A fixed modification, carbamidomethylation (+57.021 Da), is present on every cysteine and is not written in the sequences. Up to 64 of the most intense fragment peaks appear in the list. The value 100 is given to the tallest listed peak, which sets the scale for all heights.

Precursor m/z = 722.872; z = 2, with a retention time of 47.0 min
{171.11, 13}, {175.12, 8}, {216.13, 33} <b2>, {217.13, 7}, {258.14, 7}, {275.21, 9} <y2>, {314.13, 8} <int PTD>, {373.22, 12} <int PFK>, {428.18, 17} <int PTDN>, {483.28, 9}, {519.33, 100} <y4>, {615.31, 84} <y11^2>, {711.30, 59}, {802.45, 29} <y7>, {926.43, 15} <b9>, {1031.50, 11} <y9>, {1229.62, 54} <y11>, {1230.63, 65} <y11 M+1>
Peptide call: SKPTDNPADPFKK 0.90
PTMs: none
Calculated monoisotopic mass: 1443.7358 Da
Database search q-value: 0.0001
Protein match: Cobaltochelatase subunit CobT (SPO2855, Q5LPJ3)
Residues: 2-14
Taxon: Ruegeria pomeroyi
Order not shown by the fragments: S1-K2, P3-T4, D5-N6, P7-D9, P10-F11

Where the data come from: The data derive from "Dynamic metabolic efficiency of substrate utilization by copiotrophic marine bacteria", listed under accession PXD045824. The study covers Alteromonas macleodii and Ruegeria pomeroyi DSS-3. Recorded for this sample: strain: DSS-3; material: cells; medium: acetate. Protease used: trypsin. MS/MS acquired on Orbitrap Fusion.